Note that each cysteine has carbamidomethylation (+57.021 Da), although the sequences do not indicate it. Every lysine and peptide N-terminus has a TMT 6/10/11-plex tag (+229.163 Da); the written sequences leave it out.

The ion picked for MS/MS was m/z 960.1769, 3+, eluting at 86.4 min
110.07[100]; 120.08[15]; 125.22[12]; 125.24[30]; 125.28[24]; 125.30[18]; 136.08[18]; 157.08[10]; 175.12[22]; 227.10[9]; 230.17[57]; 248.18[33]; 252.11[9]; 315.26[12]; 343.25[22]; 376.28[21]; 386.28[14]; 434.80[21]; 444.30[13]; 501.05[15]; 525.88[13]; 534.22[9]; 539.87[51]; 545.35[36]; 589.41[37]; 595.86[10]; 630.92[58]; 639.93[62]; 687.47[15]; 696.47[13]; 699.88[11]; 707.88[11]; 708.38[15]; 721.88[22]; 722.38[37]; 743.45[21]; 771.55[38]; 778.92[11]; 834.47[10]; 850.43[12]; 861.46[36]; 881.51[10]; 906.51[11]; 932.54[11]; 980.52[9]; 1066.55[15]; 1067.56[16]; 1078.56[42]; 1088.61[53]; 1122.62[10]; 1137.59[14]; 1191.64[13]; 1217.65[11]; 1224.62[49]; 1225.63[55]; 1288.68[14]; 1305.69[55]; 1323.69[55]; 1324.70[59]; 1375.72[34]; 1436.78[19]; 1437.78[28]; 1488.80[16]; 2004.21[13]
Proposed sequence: LTTPTYGDLNHLVSATMSGITTSLR, firm, 99%
Elemental formula: C122[13C]4H209N32[15N]O41S | Calculated monoisotopic mass: 2877.5109 Da | Bonds covered: 15 of 24 | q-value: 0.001 | Observed mass: 2877.509 Da
Annotated peaks:
mz,ion
175.12,y1 +R
834.47,y8
1066.55,y10 +TM
1137.59,y11 +A
1224.62,y12 +S
1323.69,y13 +V
1436.78,y14 +L
343.25,b1 +L
444.30,b2 +T
545.35,b3 +T
743.45,b5 +PT
906.51,b6 +Y
1078.56,b8 +GD
1191.64,b9 +L
1305.69,b10 +N
721.88,b11²⁺ +H
315.26,a1
534.22,int. PTYGD
110.07,H immonium
136.08,Y immonium
230.17,tag ion
722.38,b11²⁺ iso1
1067.56,y10 iso1
1225.63,y12 iso1
1324.70,y13 iso1
1437.78,y14 iso1

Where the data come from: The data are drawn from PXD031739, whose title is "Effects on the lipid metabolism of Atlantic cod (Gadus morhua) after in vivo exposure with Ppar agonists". Source organism: Gadus morhua. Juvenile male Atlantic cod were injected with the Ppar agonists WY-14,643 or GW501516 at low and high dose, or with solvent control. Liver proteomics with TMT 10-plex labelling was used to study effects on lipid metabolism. Recorded for this sample: material: liver. Cleavage enzyme: trypsin. Fragmentation: HCD; instrument: Q Exactive.